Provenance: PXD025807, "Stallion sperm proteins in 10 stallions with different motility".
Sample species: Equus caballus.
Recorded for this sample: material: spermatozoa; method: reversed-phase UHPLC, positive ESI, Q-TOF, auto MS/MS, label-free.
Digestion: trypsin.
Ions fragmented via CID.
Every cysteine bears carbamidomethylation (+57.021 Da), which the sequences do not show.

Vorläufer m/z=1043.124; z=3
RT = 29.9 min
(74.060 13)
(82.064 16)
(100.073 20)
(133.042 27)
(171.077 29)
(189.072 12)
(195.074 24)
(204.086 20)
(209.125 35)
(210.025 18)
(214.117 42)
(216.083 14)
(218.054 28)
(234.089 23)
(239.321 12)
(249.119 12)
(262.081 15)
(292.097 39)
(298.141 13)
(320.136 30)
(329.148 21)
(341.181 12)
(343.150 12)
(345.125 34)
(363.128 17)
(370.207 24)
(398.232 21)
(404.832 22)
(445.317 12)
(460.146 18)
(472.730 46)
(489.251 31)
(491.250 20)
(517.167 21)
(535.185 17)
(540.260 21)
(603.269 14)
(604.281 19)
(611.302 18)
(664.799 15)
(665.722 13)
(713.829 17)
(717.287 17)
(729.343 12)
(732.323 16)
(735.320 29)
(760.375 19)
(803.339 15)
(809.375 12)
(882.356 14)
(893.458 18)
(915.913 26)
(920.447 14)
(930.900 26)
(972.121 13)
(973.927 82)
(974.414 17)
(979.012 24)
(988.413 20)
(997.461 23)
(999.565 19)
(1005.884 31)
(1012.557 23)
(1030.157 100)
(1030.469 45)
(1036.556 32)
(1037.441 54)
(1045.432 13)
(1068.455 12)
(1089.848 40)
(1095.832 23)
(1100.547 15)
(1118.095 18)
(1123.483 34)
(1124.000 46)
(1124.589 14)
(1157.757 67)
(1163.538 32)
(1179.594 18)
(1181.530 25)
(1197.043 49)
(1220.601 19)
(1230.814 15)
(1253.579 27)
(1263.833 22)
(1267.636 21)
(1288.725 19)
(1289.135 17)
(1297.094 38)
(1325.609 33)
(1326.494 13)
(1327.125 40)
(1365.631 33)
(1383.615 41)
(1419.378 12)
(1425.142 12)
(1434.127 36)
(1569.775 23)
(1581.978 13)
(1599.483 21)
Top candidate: CTTDGSLFWISWCSVTTSYDRDGAWR
Conf.: 99%
PTMs: only the fixed ones; Elemental formula: C137H195N37O44S2; Calculated mass: 3126.3600 Da; Matched intensity: 29%; Bond coverage: 13 of 25; Stretches of unproven order: C1-T2, S11-S14, V15-D20, G23-R26
Ions assigned:
ion	m/z
Imm-T	74.060
a1	133.042
a2	234.089
b2	262.081
b3-H2O	345.125
b3	363.128
b4-H2O	460.146
y4	489.251
b5-H2O	517.167
b5	535.185
y5	604.281
y12++	713.829
b7-H2O	717.287
y6	760.375
b8	882.356
y16++	973.927
y17++	1030.469
prec-NH3+++	1037.441
b9	1068.455
b10-H2O	1163.538
b10	1181.530
y19++	1197.043
y20++	1253.579
y21++	1297.094
y22++	1325.609
y24-NH3++	1425.142